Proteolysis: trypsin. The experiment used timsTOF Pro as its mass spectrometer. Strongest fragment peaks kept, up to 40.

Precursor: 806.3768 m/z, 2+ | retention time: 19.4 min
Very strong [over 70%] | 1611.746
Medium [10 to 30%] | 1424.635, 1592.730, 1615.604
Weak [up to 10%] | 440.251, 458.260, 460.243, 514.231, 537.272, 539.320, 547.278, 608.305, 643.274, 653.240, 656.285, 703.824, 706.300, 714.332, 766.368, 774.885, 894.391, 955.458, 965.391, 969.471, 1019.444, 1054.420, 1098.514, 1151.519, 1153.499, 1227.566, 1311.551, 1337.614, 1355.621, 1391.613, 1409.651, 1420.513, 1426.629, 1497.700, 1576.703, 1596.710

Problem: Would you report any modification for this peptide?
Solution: Yes. Modification list: oxidation on M8.

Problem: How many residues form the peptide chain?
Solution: 14 amino acid residues.

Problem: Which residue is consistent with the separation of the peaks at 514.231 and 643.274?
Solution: The peaks are 129.043 apart, matching glutamate (E) with residue mass 129.043.

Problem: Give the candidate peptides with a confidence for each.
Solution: NAAQEETM[Oxidation]IAEFNK [99%]

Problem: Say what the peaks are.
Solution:
- 1611.746: p
- 1227.566: y10
- 1098.514: y9
- 608.305: y5
- 1355.621: y11
- 537.272: y4
- 1337.614: y11-H2O
- 1497.700: y13
- 1409.651: y12-NH3
- 969.471: y8
- 643.274: b6
- 1426.629: y12
- 514.231: b5
Likely co-fragmented peptide: SVLGTVC[Carbamidomethyl]EM[Oxidation]ASPESK (2+), giving b5 458.260, y4 460.243, y5 547.278, y8 894.391, y9 1054.420, b11 1151.519, y10 1153.499